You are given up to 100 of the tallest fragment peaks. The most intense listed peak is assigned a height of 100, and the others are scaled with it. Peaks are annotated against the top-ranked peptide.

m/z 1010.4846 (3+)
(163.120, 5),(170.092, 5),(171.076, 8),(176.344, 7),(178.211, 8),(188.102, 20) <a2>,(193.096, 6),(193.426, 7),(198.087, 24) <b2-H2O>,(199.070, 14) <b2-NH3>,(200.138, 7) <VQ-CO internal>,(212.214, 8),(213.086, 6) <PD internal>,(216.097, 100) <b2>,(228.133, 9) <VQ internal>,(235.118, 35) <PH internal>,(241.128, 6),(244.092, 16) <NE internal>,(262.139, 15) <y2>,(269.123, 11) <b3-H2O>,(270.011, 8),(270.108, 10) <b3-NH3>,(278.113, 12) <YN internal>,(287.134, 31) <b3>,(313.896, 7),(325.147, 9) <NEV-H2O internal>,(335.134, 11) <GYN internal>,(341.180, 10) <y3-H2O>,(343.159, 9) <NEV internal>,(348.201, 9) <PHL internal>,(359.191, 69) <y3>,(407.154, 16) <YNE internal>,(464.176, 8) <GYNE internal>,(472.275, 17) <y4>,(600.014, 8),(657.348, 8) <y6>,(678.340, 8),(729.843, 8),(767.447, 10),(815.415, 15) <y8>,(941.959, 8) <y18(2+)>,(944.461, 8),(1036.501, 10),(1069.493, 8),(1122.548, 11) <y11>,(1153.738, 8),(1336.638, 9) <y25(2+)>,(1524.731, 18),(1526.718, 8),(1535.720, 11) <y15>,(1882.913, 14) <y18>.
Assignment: NTAAGYNEVQVPHLVNEASGYGTGQLPDK - probable
Mods: none | Molecular formula: C131H201N37O46 | Error: -6.8 ppm | Bonds covered: 11 of 28 | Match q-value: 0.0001 | Protein match: Serine--tRNA ligase (Fjoh_0847, A5FLP7) | Location: 188-216 | Organism: Flavobacterium johnsoniae | Stretches of unproven order: N1-T2, G5-V11, P12-L14, V15-A18, S19-Y21, G22-T23, G24-Q25, D28-K29

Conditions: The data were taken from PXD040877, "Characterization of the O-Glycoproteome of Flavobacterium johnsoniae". Taxonomy: Flavobacterium johnsoniae UW101. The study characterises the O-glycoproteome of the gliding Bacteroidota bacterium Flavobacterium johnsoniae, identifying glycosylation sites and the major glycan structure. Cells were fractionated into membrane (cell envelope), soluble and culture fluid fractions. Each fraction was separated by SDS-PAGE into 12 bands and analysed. Conditions of this sample: strain: UW101; material: soluble fraction; extract: SDS-PAGE gel bands, trypsin digest. The digest was prepared with trypsin. Instrument = Orbitrap Fusion Lumos.